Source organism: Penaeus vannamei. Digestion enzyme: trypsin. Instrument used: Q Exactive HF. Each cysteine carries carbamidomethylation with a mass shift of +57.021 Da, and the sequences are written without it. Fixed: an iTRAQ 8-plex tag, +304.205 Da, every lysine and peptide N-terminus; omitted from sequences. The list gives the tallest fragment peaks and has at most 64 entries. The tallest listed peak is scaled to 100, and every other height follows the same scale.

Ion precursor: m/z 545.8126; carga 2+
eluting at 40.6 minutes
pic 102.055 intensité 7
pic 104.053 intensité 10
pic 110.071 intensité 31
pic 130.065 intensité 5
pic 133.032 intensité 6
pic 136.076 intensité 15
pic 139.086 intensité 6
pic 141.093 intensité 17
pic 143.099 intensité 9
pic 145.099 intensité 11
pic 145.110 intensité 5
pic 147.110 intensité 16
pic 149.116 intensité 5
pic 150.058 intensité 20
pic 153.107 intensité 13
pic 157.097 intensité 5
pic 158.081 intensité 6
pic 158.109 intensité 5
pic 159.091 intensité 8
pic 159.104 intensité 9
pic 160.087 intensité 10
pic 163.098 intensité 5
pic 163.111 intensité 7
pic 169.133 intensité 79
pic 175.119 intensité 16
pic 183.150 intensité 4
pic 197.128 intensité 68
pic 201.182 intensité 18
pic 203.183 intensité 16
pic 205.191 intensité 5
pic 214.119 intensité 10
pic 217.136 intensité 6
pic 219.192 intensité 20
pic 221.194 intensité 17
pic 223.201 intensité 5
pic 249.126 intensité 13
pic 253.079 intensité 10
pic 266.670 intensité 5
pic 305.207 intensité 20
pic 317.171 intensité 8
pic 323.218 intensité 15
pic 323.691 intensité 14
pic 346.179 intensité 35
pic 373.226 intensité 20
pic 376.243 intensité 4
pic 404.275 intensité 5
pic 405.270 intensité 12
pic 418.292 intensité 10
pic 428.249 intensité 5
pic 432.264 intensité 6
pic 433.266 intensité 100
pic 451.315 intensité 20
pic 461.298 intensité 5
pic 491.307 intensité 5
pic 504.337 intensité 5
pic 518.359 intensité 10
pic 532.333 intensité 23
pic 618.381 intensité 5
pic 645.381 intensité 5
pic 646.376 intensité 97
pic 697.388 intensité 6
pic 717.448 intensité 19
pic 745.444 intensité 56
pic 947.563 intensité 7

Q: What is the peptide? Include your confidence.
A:
* QVNVPVM [confident]

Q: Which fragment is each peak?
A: imm. M = 104.053; y1 = 150.058; y2 = 249.126; y3 = 346.179; a1 = 405.270; b1 = 433.266; a2 = 504.337; b2 = 532.333; a3 = 618.381; b3 = 646.376; a4 = 717.448; b4 = 745.444